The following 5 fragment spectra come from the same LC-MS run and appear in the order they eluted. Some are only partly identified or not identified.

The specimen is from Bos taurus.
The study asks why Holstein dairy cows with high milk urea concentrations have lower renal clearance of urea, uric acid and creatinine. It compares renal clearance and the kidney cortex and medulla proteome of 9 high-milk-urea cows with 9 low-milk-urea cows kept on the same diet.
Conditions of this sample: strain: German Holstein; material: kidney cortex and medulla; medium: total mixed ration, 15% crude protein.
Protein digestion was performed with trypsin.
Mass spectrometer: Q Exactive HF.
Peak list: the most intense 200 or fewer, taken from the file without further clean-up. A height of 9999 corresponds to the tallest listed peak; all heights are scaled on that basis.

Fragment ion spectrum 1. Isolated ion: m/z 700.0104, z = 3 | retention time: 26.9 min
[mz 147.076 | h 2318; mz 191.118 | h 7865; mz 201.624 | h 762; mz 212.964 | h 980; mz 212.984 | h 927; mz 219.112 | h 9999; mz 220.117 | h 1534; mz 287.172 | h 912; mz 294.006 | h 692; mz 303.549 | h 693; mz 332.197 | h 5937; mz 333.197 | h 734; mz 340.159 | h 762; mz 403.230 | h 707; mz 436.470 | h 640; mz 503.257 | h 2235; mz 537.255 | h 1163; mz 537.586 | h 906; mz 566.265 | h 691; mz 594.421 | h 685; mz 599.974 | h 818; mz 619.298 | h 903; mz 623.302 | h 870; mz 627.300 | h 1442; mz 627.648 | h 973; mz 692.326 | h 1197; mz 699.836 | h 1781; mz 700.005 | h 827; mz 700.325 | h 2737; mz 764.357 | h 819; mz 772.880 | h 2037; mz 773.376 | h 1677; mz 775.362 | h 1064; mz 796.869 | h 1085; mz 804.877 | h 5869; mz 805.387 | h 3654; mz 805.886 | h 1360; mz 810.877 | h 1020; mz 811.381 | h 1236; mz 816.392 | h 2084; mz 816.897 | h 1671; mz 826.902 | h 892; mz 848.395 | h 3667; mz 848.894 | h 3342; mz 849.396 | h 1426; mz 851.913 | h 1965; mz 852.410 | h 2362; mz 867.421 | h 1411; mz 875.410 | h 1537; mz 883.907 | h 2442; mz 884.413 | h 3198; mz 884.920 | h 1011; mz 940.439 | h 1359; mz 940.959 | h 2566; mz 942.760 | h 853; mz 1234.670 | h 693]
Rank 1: AFLASPEHM[+15.9949]NRPIN[+0.9840]GNGKQ - 0.85; AFLASPEHM[+15.9949]N[+0.9840]RPINGNGKQ - 0.10; AFLASPEHM[+15.9949]NRPINGN[+0.9840]GKQ - 0.05
The doubt is over which residue is modified.
Precursor error: +1.5 ppm; From protein: Glutathione S-transferase P (GSTP1, P28801)
Interpreted peaks (first sequence):
* 147.076 = y1
* 503.257 = y5
* 623.302 = y11++
* 804.877 = y14++
* 848.395 = y15++
* 219.112 = b2
* 332.197 = b3
* 403.230 = b4
* 826.902 = b15++
* 883.907 = b16++
* 772.880 = y14-CH4SO++
* 816.392 = y15-CH4SO++
* 875.410 = b16-NH3++
* 191.118 = a2
* 700.005 = p+++
* 220.117 = b2 isotope
* 333.197 = b3 isotope
* 773.376 = y14-CH4SO++ isotope
* 816.897 = y15-CH4SO++ isotope
* 848.894 = y15++ isotope
* 849.396 = y15++ 2nd isotope
* 884.413 = b16++ isotope
* 884.920 = b16++ 2nd isotope

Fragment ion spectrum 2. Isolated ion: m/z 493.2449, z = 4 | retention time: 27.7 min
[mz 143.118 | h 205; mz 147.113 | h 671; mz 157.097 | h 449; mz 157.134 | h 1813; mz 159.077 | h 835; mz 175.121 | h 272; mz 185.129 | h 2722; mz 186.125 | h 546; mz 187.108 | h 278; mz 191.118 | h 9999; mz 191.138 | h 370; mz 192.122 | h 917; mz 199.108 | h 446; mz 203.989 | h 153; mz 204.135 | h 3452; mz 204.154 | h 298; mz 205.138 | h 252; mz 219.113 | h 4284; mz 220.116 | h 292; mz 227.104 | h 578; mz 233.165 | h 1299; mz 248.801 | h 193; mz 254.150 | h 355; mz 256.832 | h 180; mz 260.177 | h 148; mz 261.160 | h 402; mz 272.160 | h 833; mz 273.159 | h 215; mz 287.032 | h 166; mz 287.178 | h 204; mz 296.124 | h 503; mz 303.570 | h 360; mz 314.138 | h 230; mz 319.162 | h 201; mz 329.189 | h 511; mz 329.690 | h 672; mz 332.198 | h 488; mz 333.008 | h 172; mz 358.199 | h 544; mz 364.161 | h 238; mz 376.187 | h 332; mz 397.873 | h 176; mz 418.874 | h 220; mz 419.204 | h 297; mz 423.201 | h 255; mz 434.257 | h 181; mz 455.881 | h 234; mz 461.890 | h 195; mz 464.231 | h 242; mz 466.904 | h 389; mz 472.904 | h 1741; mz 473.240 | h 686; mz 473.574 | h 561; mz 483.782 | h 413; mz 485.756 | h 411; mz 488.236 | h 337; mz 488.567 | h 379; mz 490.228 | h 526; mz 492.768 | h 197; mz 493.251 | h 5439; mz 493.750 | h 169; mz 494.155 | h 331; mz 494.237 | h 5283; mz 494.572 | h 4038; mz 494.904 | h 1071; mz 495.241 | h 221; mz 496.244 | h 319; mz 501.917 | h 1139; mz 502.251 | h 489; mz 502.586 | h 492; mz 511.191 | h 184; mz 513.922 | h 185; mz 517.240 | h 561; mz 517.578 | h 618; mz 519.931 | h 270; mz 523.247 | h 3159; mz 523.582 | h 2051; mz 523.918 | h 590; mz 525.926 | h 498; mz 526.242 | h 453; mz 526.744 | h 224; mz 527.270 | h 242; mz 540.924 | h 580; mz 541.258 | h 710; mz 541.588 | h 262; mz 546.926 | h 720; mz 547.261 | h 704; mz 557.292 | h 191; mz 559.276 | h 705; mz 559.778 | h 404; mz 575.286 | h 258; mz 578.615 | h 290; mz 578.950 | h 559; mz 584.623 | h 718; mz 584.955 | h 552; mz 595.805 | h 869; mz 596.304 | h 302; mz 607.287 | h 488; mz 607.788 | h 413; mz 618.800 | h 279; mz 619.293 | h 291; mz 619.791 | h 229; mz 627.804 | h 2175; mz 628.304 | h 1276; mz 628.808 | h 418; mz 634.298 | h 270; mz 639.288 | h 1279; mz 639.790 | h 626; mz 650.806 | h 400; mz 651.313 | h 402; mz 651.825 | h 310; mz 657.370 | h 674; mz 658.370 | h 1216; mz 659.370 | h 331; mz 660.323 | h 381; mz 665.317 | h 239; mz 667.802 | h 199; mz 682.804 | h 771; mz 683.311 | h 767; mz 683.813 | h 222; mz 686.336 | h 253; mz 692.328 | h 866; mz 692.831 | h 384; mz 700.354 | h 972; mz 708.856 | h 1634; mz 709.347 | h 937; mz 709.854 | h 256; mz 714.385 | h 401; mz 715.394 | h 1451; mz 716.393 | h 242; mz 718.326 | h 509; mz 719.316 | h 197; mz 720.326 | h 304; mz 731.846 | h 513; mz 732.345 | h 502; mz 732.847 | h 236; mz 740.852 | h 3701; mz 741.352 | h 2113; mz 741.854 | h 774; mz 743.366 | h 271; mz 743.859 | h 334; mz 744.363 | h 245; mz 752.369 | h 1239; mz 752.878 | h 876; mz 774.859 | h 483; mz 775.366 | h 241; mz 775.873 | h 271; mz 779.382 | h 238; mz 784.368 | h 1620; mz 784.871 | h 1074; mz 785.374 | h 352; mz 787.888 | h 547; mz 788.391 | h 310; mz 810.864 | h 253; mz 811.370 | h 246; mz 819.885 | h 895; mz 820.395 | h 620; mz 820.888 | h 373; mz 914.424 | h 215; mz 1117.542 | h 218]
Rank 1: AFLASPEHM[+15.9949]NRPINGN[+0.9840]GK - 0.98
Precursor error: +1.5 ppm; From protein: Glutathione S-transferase P (GSTP1, P28801)
Interpreted peaks:
* 147.113 = y1
* 204.135 = y2
* 319.162 = y3
* 376.187 = y4
* 490.228 = y5
* 700.354 = y7
* 485.756 = y9++
* 1117.542 = y10
* 559.276 = y10++
* 627.804 = y11++
* 418.874 = y11+++
* 692.328 = y12++
* 461.890 = y12+++
* 740.852 = y13++
* 784.368 = y14++
* 523.247 = y14+++
* 819.885 = y15++
* 546.926 = y15+++
* 584.623 = y16+++
* 219.113 = b2
* 332.198 = b3
* 186.125 = y2-H2O
* 187.108 = y2-NH3
* 595.805 = y11-CH4SO++
* 619.293 = y11-NH3++
* 660.323 = y12-CH4SO++
* 708.856 = y13-CH4SO++
* 731.846 = y13-H2O++
* 752.369 = y14-CH4SO++
* 787.888 = y15-CH4SO++
* 191.118 = a2
* 157.134 = internal LA-CO
* 159.077 = internal AS
* 185.129 = internal LA
* 199.108 = internal PE-CO
* 227.104 = internal PE
* 233.165 = internal FL-CO
* 254.150 = internal LAS-H2O
* 261.160 = internal FL
* 272.160 = internal LAS
* 364.161 = internal PEH
* 192.122 = a2 isotope
* 205.138 = y2 isotope
* 220.116 = b2 isotope
* 419.204 = y11+++ isotope
* 523.582 = y14+++ isotope
* 523.918 = y14+++ 2nd isotope
* 547.261 = y15+++ isotope
* 559.778 = y10++ isotope
* 584.955 = y16+++ isotope
* 596.304 = y11-CH4SO++ isotope
* 619.791 = y11-NH3++ isotope
* 628.304 = y11++ isotope
* 628.808 = y11++ 2nd isotope
* 692.831 = y12++ isotope
* 732.345 = y13-H2O++ isotope
* 732.847 = y13-H2O++ 2nd isotope
* 741.352 = y13++ isotope
* 741.854 = y13++ 2nd isotope
* 784.871 = y14++ isotope
* 785.374 = y14++ 2nd isotope
* 788.391 = y15-CH4SO++ isotope

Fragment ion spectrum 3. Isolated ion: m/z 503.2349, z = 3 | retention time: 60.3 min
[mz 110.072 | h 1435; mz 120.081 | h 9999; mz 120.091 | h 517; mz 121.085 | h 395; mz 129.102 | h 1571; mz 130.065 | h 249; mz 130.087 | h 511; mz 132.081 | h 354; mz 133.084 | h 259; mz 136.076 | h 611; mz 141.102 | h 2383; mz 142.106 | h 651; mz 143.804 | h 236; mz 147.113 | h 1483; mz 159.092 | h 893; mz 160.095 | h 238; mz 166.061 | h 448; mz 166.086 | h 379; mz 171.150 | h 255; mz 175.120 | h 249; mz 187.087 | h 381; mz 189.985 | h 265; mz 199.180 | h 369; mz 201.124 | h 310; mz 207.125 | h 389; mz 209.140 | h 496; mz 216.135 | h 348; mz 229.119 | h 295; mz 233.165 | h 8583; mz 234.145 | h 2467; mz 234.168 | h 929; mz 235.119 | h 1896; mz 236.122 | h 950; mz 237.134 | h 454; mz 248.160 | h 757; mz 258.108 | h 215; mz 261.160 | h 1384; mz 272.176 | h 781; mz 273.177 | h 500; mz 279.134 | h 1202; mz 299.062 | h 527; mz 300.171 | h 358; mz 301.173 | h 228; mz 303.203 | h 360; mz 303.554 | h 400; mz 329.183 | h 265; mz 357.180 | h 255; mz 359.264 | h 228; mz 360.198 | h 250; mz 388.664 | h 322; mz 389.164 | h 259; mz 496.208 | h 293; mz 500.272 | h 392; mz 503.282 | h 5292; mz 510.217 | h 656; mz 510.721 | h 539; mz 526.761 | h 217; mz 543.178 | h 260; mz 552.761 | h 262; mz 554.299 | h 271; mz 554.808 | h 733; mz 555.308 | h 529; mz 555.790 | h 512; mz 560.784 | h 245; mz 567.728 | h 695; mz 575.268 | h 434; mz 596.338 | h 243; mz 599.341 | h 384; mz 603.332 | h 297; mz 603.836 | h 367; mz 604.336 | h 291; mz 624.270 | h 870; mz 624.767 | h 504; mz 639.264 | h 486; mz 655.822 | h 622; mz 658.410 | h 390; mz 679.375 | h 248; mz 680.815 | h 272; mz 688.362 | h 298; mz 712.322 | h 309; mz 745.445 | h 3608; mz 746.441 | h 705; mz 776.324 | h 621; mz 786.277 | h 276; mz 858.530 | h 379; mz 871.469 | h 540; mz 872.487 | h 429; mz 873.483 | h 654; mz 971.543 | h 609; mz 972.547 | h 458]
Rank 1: unassigned

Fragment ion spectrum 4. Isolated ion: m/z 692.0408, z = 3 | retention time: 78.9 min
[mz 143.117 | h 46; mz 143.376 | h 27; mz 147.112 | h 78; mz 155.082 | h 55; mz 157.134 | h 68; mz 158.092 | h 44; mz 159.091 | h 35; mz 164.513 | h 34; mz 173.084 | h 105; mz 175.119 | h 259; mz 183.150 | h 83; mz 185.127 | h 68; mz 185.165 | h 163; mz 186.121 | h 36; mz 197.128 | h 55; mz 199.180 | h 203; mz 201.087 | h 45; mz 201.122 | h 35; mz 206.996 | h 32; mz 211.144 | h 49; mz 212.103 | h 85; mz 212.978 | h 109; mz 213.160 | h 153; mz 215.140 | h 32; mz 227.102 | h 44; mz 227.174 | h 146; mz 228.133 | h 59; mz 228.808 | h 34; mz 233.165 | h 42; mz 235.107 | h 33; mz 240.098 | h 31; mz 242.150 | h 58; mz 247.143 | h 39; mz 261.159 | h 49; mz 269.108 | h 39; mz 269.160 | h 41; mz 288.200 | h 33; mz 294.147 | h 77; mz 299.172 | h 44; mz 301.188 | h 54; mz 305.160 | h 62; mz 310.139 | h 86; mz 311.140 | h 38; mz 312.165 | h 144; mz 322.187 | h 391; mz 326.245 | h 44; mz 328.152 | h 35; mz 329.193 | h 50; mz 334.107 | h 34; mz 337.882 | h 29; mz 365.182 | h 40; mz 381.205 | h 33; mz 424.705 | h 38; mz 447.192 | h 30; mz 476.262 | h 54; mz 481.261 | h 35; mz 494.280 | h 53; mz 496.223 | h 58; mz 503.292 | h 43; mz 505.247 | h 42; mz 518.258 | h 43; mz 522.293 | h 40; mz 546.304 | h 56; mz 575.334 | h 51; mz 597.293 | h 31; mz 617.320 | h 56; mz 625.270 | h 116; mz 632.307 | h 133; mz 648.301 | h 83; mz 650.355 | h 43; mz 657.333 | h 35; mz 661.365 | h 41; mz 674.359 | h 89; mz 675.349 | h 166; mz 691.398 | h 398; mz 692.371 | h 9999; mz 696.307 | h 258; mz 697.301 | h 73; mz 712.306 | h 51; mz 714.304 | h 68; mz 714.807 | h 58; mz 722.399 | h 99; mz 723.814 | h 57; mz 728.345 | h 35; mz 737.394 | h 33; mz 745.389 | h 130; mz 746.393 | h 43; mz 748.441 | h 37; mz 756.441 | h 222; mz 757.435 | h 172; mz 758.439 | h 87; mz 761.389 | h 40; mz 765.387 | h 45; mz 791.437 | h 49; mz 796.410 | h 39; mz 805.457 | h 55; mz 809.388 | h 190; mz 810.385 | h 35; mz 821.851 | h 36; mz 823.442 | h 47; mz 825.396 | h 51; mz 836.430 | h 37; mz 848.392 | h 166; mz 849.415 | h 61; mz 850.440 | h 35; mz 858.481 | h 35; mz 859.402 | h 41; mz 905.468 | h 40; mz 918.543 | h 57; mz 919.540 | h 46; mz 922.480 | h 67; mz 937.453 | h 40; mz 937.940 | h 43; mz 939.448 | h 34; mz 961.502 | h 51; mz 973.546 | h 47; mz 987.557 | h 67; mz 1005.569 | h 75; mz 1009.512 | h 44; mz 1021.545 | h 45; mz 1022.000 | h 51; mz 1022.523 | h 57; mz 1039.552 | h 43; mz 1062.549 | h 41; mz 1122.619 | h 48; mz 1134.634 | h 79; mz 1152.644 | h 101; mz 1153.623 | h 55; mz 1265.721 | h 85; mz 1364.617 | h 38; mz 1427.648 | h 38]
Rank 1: LLIE[+14.0157]HQGISFLLAEMAM[+15.9949]K - 0.85
Precursor error: +0.2 ppm; From protein: Medium-chain specific acyl-CoA dehydrogenase, mitochondrial (ACADM, Q3SZB4)
Interpreted peaks:
* 147.112 = y1
* 294.147 = y2
* 365.182 = y3
* 496.223 = y4
* 625.270 = y5
* 696.307 = y6
* 809.388 = y7
* 922.480 = y8
* 796.410 = y14++
* 227.174 = b2
* 748.441 = b6
* 805.457 = b7
* 918.543 = b8
* 1005.569 = b9
* 503.292 = b9++
* 1152.644 = b10
* 1265.721 = b11
* 301.188 = y3-CH4SO
* 632.307 = y6-CH4SO
* 745.389 = y7-CH4SO
* 858.481 = y8-CH4SO
* 859.402 = y15-NH3++
* 987.557 = b9-H2O
* 494.280 = b9-H2O++
* 1134.634 = b10-H2O
* 199.180 = a2
* 299.172 = internal QGI
* 746.393 = y7-CH4SO isotope
* 810.385 = y7 isotope
* 919.540 = b8 isotope

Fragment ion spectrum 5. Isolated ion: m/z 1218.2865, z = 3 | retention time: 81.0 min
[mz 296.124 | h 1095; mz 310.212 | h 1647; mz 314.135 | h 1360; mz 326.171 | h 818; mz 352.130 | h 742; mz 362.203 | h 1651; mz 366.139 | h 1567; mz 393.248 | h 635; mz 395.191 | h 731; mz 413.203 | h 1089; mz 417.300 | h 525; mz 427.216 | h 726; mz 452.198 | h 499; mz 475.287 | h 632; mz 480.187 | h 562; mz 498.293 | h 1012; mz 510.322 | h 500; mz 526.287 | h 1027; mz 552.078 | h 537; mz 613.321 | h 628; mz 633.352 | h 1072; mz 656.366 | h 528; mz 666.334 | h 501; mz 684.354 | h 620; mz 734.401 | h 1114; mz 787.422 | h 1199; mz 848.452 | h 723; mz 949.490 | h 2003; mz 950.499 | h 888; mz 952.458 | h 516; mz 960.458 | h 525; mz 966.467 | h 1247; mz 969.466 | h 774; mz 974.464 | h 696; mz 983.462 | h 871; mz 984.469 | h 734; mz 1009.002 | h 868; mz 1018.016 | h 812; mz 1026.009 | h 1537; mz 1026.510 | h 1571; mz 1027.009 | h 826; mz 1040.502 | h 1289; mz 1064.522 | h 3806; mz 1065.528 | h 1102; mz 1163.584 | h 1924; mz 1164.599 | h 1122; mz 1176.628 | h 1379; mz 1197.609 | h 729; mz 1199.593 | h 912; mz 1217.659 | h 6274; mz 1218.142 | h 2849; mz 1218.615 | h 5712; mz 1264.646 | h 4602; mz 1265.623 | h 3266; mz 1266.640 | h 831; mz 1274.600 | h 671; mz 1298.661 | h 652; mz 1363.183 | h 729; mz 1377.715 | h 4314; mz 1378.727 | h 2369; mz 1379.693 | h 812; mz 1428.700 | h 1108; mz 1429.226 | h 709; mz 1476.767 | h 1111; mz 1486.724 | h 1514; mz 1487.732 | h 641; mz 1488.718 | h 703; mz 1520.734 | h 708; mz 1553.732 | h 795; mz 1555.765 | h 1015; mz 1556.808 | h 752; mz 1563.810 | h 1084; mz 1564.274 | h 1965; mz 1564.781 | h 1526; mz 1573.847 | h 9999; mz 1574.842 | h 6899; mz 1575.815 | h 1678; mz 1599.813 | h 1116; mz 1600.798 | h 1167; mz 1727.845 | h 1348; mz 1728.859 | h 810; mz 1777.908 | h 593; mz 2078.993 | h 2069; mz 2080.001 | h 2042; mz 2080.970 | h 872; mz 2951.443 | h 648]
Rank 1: LPDTVSAIMDRWTLQM[+15.9949]GFPVITVDTNTGTISQK isolated at M+1 - 0.80; LPDTVSAIMDRWTLQ[+0.9840]M[+15.9949]GFPVITVDTNTGTISQK - 0.20
The 1 Da shift has two readings: isotope or deamidation.
From protein: Aminopeptidase N (ANPEP, P79098)
Interpreted peaks (first sequence):
* 362.203 = y3
* 475.287 = y4
* 633.352 = y6
* 734.401 = y7
* 848.452 = y8
* 949.490 = y9
* 1064.522 = y10
* 1163.584 = y11
* 1264.646 = y12
* 1377.715 = y13
* 1476.767 = y14
* 1573.847 = y15
* 787.422 = y15++
* 1777.908 = y17
* 1563.810 = y28++
* 326.171 = b3
* 427.216 = b4
* 526.287 = b5
* 613.321 = b6
* 684.354 = b7
* 1199.593 = b11
* 1486.724 = b13
* 1599.813 = b14
* 1727.845 = b15
* 966.467 = b17++
* 2078.993 = b18
* 1556.808 = y15-NH3
* 1018.016 = y19-H2O++
* 2951.443 = y26-NH3
* 666.334 = b7-H2O
* 498.293 = a5
* 296.124 = internal PDT-H2O
* 310.212 = internal PVI
* 314.135 = internal PDT
* 352.130 = internal M[+15.9949]GF
* 413.203 = internal PDTV
* 480.187 = internal QM[+15.9949]GF
* 510.322 = internal PVITV
* 950.499 = y9 isotope
* 1065.528 = y10 isotope
* 1378.727 = y13 isotope
* 1487.732 = b13 isotope
* 1574.842 = y15 isotope
* 1728.859 = b15 isotope
* 2080.001 = b18 isotope